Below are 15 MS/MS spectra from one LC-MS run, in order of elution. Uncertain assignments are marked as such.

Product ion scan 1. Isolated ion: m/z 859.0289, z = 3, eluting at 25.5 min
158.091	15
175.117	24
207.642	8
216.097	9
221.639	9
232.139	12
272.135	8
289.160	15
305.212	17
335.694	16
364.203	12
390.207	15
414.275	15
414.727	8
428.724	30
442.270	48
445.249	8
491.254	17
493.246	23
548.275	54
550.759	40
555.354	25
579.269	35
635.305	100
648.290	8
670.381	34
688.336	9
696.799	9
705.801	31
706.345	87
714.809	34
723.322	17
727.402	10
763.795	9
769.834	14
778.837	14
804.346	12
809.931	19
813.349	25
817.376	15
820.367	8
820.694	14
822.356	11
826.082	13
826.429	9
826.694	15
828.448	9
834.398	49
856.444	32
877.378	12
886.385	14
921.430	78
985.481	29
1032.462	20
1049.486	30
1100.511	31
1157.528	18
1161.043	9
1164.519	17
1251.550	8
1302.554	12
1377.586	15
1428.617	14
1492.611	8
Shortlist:
1. [TMTpro]-HLDGEEDGS[Phospho]SDQSQASGTTGGR: 0.90
2. [TMTpro]-HLDGEEDGSS[Phospho]DQSQASGTTGGR: 0.10
Mods: a TMTpro tag on the N-terminus and phosphorylation on S9
Chemical formula: C91[13C]7H157N30[15N]2O47P
Calculated monoisotopic mass: 2574.0792 Da
Mass error: -5.6 ppm
Matched intensity: 82%
Matched peaks (first sequence): 158.091 y1-NH3 | 175.117 y1 | 216.097 internal QS | 221.639 b1(2+) | 232.139 y2 | 272.135 y3-NH3 | 289.160 y3 | 305.212 intact tag | 335.694 b3(2+) | 364.203 b4(2+) | 390.207 y4 | 414.275 a1 | 428.724 b5(2+) | 442.270 b1 | 491.254 y5 | 493.246 b6(2+) | 548.275 y6 | 550.759 b7(2+) | 555.354 b2 | 579.269 b8(2+) | 635.305 y7 | 670.381 b3 | 688.336 y8-H2O | 706.345 y8 | 714.809 b11-H3PO4(2+) | 727.402 b4 | 763.795 b11(2+) | 778.837 b12-H3PO4(2+) | 817.376 y9-NH3 | 822.356 b13-H3PO4(2+) | 828.448 a5 | 834.398 y9 | 856.444 b5 | 886.385 b14-H3PO4(2+) | 921.430 y10 | 985.481 b6 | 1032.462 y11-NH3 | 1049.486 y11 | 1100.511 b7 | 1157.528 b8 | 1164.519 y12 | 1251.550 y13 | 1377.586 y15-H3PO4 | 1428.617 b11-H3PO4 | 1492.611 y16-H3PO4

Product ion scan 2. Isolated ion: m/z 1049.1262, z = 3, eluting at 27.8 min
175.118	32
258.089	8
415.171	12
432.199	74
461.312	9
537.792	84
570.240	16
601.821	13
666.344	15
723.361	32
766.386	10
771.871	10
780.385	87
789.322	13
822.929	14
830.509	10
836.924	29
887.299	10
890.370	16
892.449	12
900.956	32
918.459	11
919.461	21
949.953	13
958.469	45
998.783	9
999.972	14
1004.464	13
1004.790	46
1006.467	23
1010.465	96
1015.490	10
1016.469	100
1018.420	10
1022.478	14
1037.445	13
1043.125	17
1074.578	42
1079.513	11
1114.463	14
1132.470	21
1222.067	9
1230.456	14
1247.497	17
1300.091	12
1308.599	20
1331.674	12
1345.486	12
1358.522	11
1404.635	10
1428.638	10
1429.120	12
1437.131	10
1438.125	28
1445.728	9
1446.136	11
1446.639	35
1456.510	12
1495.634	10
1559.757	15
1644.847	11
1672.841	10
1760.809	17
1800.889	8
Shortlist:
1. [TMTpro]-RQLQEDQENNLQDNQTSNSS[Phospho]PC[Carbamidomethyl]R: 0.90
2. [TMTpro]-RQLQEDQENNLQDNQTSNS[Phospho]SPC[Carbamidomethyl]R: 0.05
Mods: a TMTpro tag on the N-terminus, phosphorylation on S20 and carbamidomethylation on C22
Chemical formula: C114[13C]7H199N40[15N]2O52PS
Calculated monoisotopic mass: 3144.3852 Da
Mass error: -9.0 ppm
Matched intensity: 66%
Matched peaks (first sequence): 175.118 y1 | 258.089 internal PC[Carbamidomethyl] | 415.171 y3-NH3 | 432.199 y3 | 461.312 b1 | 537.792 b6(2+) | 601.821 b7(2+) | 666.344 b8(2+) | 723.361 b9(2+) | 771.871 b10-NH3(2+) | 780.385 b10(2+) | 789.322 y7-H3PO4 | 830.509 b4 | 836.924 b11(2+) | 887.299 y7 | 890.370 y8-H3PO4 | 892.449 b12-NH3(2+) | 900.956 b12(2+) | 949.953 b13-NH3(2+) | 958.469 b13(2+) | 1015.490 b14(2+) | 1016.469 precursor-H3PO4(3+) | 1018.420 y9-H3PO4 | 1043.125 precursor-H2O(3+) | 1074.578 b6 | 1079.513 b15(2+) | 1132.470 y10-H3PO4 | 1222.067 b18-NH3(2+) | 1230.456 y10 | 1247.497 y11-H3PO4 | 1308.599 b20-H3PO4(2+) | 1331.674 b8 | 1345.486 y11 | 1437.131 b22-H3PO4(2+) | 1445.728 b9 | 1456.510 y12-NH3 | 1559.757 b10 | 1644.847 a11 | 1672.841 b11 | 1800.889 b12

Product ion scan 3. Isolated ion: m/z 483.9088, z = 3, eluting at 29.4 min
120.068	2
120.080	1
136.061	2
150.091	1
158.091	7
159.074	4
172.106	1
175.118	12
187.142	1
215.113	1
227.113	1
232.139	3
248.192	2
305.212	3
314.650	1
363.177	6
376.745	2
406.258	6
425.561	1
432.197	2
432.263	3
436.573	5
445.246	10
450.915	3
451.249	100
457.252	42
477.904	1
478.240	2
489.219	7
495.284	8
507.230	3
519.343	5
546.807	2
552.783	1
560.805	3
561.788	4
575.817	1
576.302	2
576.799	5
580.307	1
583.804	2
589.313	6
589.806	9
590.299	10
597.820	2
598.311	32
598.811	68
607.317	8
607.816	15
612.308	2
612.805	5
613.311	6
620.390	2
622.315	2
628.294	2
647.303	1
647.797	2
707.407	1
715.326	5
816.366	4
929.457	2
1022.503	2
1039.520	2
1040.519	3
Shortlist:
1. [TMTpro]-TLTSRGS[Phospho]MGR: 0.85
2. [TMTpro]-TLTS[Phospho]RGSMGR: 0.10
Mods: a TMTpro tag on the N-terminus and phosphorylation on S7
Chemical formula: C49[13C]7H102N17[15N]2O21PS
Calculated monoisotopic mass: 1448.7132 Da
Mass error: -5.9 ppm
Matched intensity: 38%
Matched peaks (first sequence): 158.091 y1-NH3 | 175.118 y1 | 215.113 y2-NH3 | 232.139 y2 | 305.212 intact tag | 363.177 y3 | 406.258 b1 | 432.197 y4-H3PO4 | 432.263 b5(2+) | 451.249 precursor-H3PO4(3+) | 477.904 precursor-H2O(3+) | 489.219 y5-H3PO4 | 495.284 b7-H3PO4(2+) | 519.343 b2 | 560.805 b8-H3PO4(2+) | 589.313 b9-H3PO4(2+) | 620.390 b3

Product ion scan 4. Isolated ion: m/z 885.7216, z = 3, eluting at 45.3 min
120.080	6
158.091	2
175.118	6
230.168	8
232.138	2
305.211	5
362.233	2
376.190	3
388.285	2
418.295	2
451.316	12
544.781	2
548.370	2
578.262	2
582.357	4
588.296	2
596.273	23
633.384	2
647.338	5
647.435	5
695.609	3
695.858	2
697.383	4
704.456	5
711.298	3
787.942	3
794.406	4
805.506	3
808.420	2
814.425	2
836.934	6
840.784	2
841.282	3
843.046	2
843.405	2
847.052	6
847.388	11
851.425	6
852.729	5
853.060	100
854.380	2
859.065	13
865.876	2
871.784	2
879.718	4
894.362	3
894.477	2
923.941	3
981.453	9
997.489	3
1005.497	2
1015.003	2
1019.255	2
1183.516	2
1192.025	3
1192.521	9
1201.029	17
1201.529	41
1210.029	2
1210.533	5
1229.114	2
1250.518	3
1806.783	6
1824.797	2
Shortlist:
1. [TMTpro]-GGGGNFGPGPGSNFRGGS[Phospho]DGYGSGR: 0.75
2. [TMTpro]-GGGGNFGPGPGS[Phospho]NFRGGSDGYGSGR: 0.15
Matched peaks (first sequence): 120.080 immonium F | 158.091 y1-NH3 | 175.118 y1 | 232.138 y2 | 305.211 intact tag | 362.233 b1 | 376.190 y4 | 578.262 y6-H2O | 596.273 y6 | 647.338 b5 | 711.298 y7 | 794.406 b6 | 851.425 b7 | 853.060 precursor-H3PO4(3+) | 879.718 precursor-H2O(3+) | 894.362 y10-H3PO4 | 923.941 b18-H3PO4(2+) | 981.453 b19-H3PO4(2+) | 1005.497 b9 | 1192.025 b24-H3PO4(2+)

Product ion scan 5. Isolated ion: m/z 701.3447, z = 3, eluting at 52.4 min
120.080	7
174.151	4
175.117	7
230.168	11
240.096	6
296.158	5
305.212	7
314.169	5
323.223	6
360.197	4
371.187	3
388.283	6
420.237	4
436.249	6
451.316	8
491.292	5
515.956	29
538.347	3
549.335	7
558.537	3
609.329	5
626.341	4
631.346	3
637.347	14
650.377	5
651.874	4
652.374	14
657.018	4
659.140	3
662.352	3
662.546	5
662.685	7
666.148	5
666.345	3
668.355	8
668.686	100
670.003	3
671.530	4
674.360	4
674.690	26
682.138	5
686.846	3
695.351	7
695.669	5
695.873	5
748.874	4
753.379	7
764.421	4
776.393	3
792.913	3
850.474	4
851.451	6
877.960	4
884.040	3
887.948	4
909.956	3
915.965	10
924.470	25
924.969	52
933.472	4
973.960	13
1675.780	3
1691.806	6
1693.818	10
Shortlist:
1. [TMTpro]-DK[TMTpro]ESGGS[Phospho]GSSLFSR: 0.65
2. [TMTpro]-DK[TMTpro]ES[Phospho]GGSGSSLFSR: 0.25
Matched peaks (first sequence): 120.080 immonium F | 175.117 y1 | 305.212 intact tag | 420.237 b1 | 491.292 b3(2+) | 609.329 y5 | 626.341 b7-H3PO4(2+) | 668.686 precursor-H3PO4(3+) | 695.669 precursor-NH3(3+) | 753.379 y7 | 792.913 y13-H3PO4(2+) | 1693.818 b11

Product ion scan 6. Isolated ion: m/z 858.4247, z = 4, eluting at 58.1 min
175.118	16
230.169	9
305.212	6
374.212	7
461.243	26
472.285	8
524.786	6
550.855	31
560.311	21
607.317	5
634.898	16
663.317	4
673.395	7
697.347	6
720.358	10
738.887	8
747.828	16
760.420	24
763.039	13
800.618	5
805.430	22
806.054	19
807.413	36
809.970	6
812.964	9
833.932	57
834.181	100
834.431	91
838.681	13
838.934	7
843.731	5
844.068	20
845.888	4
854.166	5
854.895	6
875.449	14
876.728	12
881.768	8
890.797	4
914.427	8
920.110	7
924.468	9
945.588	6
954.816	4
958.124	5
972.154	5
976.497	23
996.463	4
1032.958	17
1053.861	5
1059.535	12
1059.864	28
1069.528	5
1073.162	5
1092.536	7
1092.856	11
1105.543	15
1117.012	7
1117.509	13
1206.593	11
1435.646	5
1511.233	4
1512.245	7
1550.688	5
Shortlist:
1. [TMTpro]-DNEEREQSSDLTPSGDVS[Phospho]PVK[TMTpro]PLSR: 0.90
Mods: a TMTpro tag on the N-terminus, phosphorylation on S18 and a TMTpro tag on K21
Chemical formula: C128[13C]14H235N36[15N]4O55P
Calculated monoisotopic mass: 3429.6910 Da
Mass error: -6.2 ppm
Matched intensity: 45%
Matched peaks: 175.118 y1 | 305.212 intact tag | 472.285 y4 | 550.855 y7(2+) | 634.898 y9-H3PO4(2+) | 663.317 b3 | 747.828 b10(2+) | 812.964 y13-H3PO4(2+) | 833.932 precursor-H3PO4(4+) | 834.181 precursor-H3PO4(4+) M+1 | 834.431 precursor-H3PO4(4+) M+2 | 845.888 b12-H2O(2+) | 854.166 precursor-NH3(4+) | 854.895 b12(2+) | 1032.958 b16(2+) | 1117.012 b18-H3PO4(2+) | 1117.509 b18-H3PO4(2+) M+1

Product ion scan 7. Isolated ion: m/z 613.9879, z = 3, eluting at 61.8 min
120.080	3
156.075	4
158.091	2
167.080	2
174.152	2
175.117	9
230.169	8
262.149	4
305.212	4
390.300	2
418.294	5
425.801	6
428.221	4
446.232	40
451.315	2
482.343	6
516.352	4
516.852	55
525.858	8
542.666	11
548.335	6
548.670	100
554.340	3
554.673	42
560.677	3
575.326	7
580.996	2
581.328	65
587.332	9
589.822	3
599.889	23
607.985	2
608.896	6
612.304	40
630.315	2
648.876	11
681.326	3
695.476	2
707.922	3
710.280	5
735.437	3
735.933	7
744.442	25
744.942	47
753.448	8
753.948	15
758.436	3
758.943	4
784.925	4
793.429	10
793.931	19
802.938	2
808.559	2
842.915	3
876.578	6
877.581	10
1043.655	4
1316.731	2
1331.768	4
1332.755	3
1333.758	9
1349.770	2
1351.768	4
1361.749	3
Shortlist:
1. [TMTpro]-LK[TMTpro]LS[Phospho]PS[Phospho]PSSR: 0.99
Mods: a TMTpro tag on the N-terminus, a TMTpro tag on K2, phosphorylation on S4 and phosphorylation on S6
Chemical formula: C62[13C]14H134N16[15N]4O27P2
Calculated monoisotopic mass: 1838.9554 Da
Mass error: -7.3 ppm
Matched intensity: 36%
Matched peaks: 158.091 y1-NH3 | 175.117 y1 | 262.149 y2 | 305.212 intact tag | 390.300 a1 | 418.294 b1 | 425.801 b2(2+) | 428.221 y4-H2O | 446.232 y4 | 482.343 b3(2+) | 516.852 b4-H3PO4(2+) | 581.328 precursor-H3PO4(3+) | 607.985 precursor-H2O(3+) | 612.304 y6-H3PO4 | 648.876 b6-H3PO4(2+) | 710.280 y6

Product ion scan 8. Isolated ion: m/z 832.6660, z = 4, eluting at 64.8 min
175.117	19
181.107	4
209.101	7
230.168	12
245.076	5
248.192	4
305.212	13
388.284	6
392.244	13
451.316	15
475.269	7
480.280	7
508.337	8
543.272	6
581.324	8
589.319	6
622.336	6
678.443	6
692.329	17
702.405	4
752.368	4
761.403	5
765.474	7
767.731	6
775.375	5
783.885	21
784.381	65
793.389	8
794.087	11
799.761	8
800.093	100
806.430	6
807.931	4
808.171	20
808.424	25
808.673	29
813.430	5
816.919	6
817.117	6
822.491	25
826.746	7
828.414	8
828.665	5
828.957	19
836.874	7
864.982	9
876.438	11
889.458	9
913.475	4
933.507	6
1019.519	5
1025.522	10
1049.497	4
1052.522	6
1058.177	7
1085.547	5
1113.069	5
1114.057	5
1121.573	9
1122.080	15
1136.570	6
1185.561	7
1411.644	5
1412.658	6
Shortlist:
1. [TMTpro]-SQS[Phospho]LSSTDSSVHAPSEITVAHGSGLGK[TMTpro]: 0.55
2. [TMTpro]-SQSLS[Phospho]STDSSVHAPSEITVAHGSGLGK[TMTpro]: 0.15
3. [TMTpro]-SQSLSS[Phospho]TDSSVHAPSEITVAHGSGLGK[TMTpro]: 0.10
Matched peaks (first sequence): 305.212 intact tag | 392.244 b1 | 451.316 y1 | 480.280 y7(2+) | 508.337 y2 | 589.319 b3-H3PO4 | 622.336 y16(3+) | 678.443 y4 | 702.405 b4-H3PO4 | 765.474 y5 | 808.171 precursor-H3PO4(4+) | 808.424 precursor-H3PO4(4+) M+1 | 808.673 precursor-H3PO4(4+) M+2 | 822.491 y6 | 828.414 precursor-NH3(4+) | 828.665 precursor-NH3(4+) M+1 | 828.957 y14(2+)

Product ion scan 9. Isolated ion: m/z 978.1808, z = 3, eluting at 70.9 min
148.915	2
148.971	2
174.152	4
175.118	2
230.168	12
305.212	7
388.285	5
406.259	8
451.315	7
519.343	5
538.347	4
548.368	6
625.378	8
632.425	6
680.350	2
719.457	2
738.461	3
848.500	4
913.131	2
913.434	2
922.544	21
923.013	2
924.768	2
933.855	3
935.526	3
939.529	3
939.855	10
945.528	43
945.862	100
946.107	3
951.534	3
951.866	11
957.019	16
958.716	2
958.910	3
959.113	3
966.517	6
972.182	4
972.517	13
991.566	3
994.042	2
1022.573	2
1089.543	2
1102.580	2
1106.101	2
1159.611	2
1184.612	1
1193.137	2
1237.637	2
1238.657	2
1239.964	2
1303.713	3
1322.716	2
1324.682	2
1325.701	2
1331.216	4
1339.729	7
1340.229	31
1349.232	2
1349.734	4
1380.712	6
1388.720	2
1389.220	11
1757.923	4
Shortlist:
1. [TMTpro]-TLLSESSSQSSK[TMTpro]S[Phospho]PSLSSK[TMTpro]: 0.98
Mods: a TMTpro tag on the N-terminus, a TMTpro tag on K12, phosphorylation on S13 and a TMTpro tag on K19
Chemical formula: C103[13C]21H214N25[15N]6O46P
Calculated monoisotopic mass: 2931.5623 Da
Mass error: -14.2 ppm
Matched intensity: 59%
Matched peaks: 305.212 intact tag | 406.259 b1 | 451.315 y1 | 519.343 b2 | 538.347 y2 | 625.378 y3 | 632.425 b3 | 719.457 b4 | 738.461 y4 | 848.500 b5 | 922.544 y6 | 935.526 b6 | 945.528 precursor-H3PO4(3+) | 945.862 precursor-H3PO4(3+) M+1 | 957.019 b13-H3PO4(2+) | 972.182 precursor-H2O(3+) | 972.517 precursor-NH3(3+) | 991.566 y7-H3PO4 | 994.042 y14-H3PO4(2+) | 1089.543 y7 | 1324.682 b10

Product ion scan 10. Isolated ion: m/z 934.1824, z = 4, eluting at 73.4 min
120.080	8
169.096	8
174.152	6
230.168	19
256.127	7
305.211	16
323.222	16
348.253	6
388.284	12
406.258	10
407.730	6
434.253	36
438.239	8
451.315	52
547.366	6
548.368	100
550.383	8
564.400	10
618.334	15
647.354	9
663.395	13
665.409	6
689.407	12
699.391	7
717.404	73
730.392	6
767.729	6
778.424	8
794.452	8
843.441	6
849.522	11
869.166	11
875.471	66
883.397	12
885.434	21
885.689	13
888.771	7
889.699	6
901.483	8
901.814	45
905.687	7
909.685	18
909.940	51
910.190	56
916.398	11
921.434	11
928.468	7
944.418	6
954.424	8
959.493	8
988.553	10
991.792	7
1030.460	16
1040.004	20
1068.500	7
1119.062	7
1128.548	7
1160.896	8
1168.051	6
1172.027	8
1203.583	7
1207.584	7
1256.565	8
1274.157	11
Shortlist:
1. [TMTpro]-EPSVPASC[Carbamidomethyl]AVSATYERS[Phospho]PS[Phospho]PAHLPDDPK[TMTpro]: 0.70
2. [TMTpro]-EPSVPASC[Carbamidomethyl]AVS[Phospho]ATYERSPS[Phospho]PAHLPDDPK[TMTpro]: 0.05
Matched peaks (first sequence): 169.096 internal PA | 256.127 internal PAS | 305.211 intact tag | 406.258 a1 | 434.253 b1 | 438.239 y5(2+) | 451.315 y1 | 548.368 y2 | 618.334 b3 | 647.354 y9(2+) | 663.395 y3 | 689.407 a4 | 699.391 b4-H2O | 717.404 b4 | 730.392 y11-H3PO4(2+) | 778.424 y4 | 875.471 y5 | 909.685 precursor-H3PO4(4+) | 909.940 precursor-H3PO4(4+) M+1 | 910.190 precursor-H3PO4(4+) M+2 | 988.553 y6 | 1040.004 b17-H3PO4(2+) | 1172.027 b19-H3PO4(2+) | 1203.583 b9

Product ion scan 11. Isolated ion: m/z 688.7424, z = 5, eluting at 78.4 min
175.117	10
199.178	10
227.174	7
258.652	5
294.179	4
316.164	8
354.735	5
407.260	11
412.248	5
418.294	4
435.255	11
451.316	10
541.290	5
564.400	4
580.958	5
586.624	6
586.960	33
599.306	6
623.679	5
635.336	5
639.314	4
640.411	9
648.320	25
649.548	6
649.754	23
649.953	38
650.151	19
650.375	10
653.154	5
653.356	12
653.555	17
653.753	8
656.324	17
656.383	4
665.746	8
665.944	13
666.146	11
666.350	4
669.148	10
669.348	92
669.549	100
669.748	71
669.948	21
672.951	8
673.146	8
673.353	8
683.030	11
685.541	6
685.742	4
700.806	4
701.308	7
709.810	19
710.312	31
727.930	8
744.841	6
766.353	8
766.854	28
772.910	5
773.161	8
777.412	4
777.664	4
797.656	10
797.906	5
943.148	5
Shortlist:
1. [TMTpro]-LLSQVVRPQESRS[Phospho]LS[Phospho]PSHLTEDRQGR: 0.15
2. [TMTpro]-LLS[Phospho]QVVRPQESRSLS[Phospho]PSHLTEDRQGR: 0.15
3. [TMTpro]-LLSQVVRPQES[Phospho]RSLS[Phospho]PSHLTEDRQGR: 0.10
Matched peaks (first sequence): 175.117 y1 | 258.652 y4(2+) | 316.164 y5(2+) | 418.294 b1 | 639.314 y11-H2O(2+) | 648.320 y11(2+) | 669.148 precursor-H3PO4(5+) | 727.930 b10(2+)

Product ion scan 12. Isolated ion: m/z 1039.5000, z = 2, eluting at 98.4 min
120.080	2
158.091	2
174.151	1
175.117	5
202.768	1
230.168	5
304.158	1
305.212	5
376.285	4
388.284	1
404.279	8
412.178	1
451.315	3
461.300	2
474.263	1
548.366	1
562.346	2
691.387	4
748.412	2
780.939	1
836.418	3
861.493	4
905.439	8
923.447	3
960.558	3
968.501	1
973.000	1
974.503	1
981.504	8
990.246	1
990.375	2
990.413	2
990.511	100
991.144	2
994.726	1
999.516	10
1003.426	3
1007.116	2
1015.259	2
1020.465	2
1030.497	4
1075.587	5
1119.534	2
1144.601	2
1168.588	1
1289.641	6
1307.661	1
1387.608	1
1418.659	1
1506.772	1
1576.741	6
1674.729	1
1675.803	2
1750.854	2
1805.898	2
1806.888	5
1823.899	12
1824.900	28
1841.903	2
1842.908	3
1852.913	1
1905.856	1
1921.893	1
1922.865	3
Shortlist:
1. [TMTpro]-VGTEGLVDS[Phospho]FSQGLER: 0.95
Mods: a TMTpro tag on the N-terminus and phosphorylation on S9
Chemical formula: C80[13C]7H142N21[15N]2O33P
Calculated monoisotopic mass: 2077.0054 Da
Mass error: -9.6 ppm
Matched intensity: 64%
Matched peaks: 120.080 immonium F | 158.091 y1-NH3 | 175.117 y1 | 304.158 y2 | 305.212 intact tag | 376.285 a1 | 404.279 b1 | 461.300 b2 | 474.263 y4 | 562.346 b3 | 691.387 b4 | 748.412 b5 | 836.418 y7 | 861.493 b6 | 905.439 y8-H3PO4 | 960.558 b7 | 990.511 precursor-H3PO4(2+) | 1003.426 y8 | 1020.465 y9-H3PO4 | 1030.497 precursor-H2O(2+) | 1075.587 b8 | 1119.534 y10-H3PO4 | 1144.601 b9-H3PO4 | 1289.641 y12-H3PO4 | 1387.608 y12 | 1506.772 b12-H3PO4 | 1576.741 y15-H3PO4 | 1674.729 y15 | 1805.898 b15-H3PO4 | 1806.888 b15-H3PO4 M+1

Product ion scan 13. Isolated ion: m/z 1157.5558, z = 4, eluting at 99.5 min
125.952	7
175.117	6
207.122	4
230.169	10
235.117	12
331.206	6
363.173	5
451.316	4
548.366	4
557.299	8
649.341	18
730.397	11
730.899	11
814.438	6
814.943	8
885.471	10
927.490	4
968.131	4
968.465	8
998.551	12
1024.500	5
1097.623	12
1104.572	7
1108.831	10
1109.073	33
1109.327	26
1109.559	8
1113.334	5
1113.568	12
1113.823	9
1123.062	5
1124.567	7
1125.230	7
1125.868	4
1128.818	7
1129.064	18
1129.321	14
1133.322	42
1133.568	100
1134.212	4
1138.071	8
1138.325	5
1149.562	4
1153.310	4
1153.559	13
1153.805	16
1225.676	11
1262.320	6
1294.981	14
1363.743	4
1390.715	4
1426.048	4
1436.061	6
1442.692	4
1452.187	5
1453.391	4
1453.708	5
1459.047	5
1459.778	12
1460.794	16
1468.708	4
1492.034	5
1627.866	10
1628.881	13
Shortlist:
1. [TMTpro]-SSTS[Phospho]PC[Carbamidomethyl]GTSK[TMTpro]S[Phospho]PNREWEVLQPAPHQVITNLPEGVR: 0.35
2. [TMTpro]-S[Phospho]STSPC[Carbamidomethyl]GTSK[TMTpro]S[Phospho]PNREWEVLQPAPHQVITNLPEGVR: 0.15
3. [TMTpro]-SS[Phospho]TSPC[Carbamidomethyl]GTSK[TMTpro]S[Phospho]PNREWEVLQPAPHQVITNLPEGVR: 0.10
4. [TMTpro]-SSTS[Phospho]PC[Carbamidomethyl]GTS[Phospho]K[TMTpro]SPNREWEVLQPAPHQVITNLPEGVR: 0.10
Matched peaks (first sequence): 175.117 y1 | 331.206 y3 | 557.299 y5 | 649.341 b4-H3PO4 | 730.397 y13(2+) | 730.899 y13(2+) M+1 | 814.438 y15(2+) | 814.943 y15(2+) M+1 | 885.471 y8 | 998.551 y9 | 1097.623 y10 | 1153.310 precursor-NH3(4+) | 1153.559 precursor-NH3(4+) M+1 | 1153.805 precursor-NH3(4+) M+2 | 1225.676 y11 | 1459.778 y13 | 1460.794 y13 M+1 | 1627.866 y15 | 1628.881 y15 M+1

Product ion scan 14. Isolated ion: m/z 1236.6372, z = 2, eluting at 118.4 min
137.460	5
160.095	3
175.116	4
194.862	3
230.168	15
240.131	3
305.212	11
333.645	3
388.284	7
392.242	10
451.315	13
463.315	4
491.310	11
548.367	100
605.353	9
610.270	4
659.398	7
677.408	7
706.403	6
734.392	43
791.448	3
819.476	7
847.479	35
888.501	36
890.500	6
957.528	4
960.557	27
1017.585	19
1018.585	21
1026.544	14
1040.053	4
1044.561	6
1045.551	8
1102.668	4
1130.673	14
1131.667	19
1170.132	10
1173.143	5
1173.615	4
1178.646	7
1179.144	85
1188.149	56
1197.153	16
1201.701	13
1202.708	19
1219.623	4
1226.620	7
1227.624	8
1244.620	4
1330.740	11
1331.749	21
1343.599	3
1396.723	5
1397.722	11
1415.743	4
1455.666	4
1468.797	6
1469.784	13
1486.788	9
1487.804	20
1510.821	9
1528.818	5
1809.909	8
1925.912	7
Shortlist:
1. [TMTpro]-SVNEILGLAESS[Phospho]PNEPK[TMTpro]: 0.95
Mods: a TMTpro tag on the N-terminus, phosphorylation on S12 and a TMTpro tag on K17
Chemical formula: C92[13C]14H177N22[15N]4O38P
Calculated monoisotopic mass: 2471.2806 Da
Mass error: -8.4 ppm
Matched intensity: 50%
Matched peaks: 305.212 intact tag | 392.242 b1 | 451.315 y1 | 463.315 a2 | 491.310 b2 | 548.367 y2 | 605.353 b3 | 659.398 y3-H2O | 677.408 y3 | 706.403 a4 | 734.392 b4 | 791.448 y4 | 819.476 a5 | 847.479 b5 | 888.501 y5 | 957.528 y6-H3PO4 | 960.557 b6 | 1017.585 b7 | 1018.585 b7 M+1 | 1044.561 y7-H3PO4 | 1201.701 b9 | 1202.708 b9 M+1 | 1227.624 precursor-H2O(2+) | 1330.740 b10 | 1486.788 b12-H3PO4

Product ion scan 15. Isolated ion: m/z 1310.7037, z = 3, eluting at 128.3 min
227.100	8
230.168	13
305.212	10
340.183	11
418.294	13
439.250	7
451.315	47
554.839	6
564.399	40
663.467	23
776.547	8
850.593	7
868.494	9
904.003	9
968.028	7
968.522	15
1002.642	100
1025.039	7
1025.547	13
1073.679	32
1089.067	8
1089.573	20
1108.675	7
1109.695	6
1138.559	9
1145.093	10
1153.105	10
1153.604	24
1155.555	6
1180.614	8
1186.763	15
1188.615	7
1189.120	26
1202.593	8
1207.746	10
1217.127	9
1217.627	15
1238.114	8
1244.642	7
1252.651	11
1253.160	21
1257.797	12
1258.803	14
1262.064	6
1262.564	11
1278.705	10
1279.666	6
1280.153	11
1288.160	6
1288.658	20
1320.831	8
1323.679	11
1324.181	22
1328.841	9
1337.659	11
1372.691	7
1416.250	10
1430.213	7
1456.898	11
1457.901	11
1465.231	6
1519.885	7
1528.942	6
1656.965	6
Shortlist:
1. [TMTpro]-IK[TMTpro]EEVLS[Phospho]ESEAENQQAGAAALAPEIVIK[TMTpro]: 0.50
2. [TMTpro]-IK[TMTpro]EEVLSES[Phospho]EAENQQAGAAALAPEIVIK[TMTpro]: 0.50
Matched peaks (first sequence): 227.100 internal PE | 305.212 intact tag | 340.183 internal PEI | 418.294 b1 | 439.250 internal PEIV | 451.315 y1 | 554.839 b4(2+) | 564.399 y2 | 663.467 y3 | 776.547 y4 | 850.593 b2 | 968.028 b12-H3PO4(2+) | 968.522 b12-H3PO4(2+) M+1 | 1002.642 y6 | 1025.039 b13-H3PO4(2+) | 1025.547 b13-H3PO4(2+) M+1 | 1073.679 y7 | 1089.067 b14-H3PO4(2+) | 1089.573 b14-H3PO4(2+) M+1 | 1108.675 b4 | 1153.105 b15-H3PO4(2+) | 1153.604 b15-H3PO4(2+) M+1 | 1186.763 y8 | 1188.615 b16-H3PO4(2+) | 1207.746 b5 | 1217.127 b17-H3PO4(2+) | 1217.627 b17-H3PO4(2+) M+1 | 1252.651 b18-H3PO4(2+) | 1253.160 b18-H3PO4(2+) M+1 | 1257.797 y9 | 1258.803 y9 M+1 | 1288.160 b19-H3PO4(2+) | 1320.831 b6 | 1323.679 b20-H3PO4(2+) | 1324.181 b20-H3PO4(2+) M+1 | 1328.841 y10 | 1456.898 y12 | 1457.901 y12 M+1

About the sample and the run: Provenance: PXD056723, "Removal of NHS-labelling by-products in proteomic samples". The study's record names Homo sapiens and Bos taurus. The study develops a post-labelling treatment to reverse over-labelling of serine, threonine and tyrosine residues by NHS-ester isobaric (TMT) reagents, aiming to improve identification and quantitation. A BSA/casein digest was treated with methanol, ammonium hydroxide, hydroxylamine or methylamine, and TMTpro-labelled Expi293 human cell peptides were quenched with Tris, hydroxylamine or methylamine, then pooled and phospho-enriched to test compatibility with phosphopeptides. Protein cleavage by trypsin. Instrument: Orbitrap Ascend (fragmentation by HCD).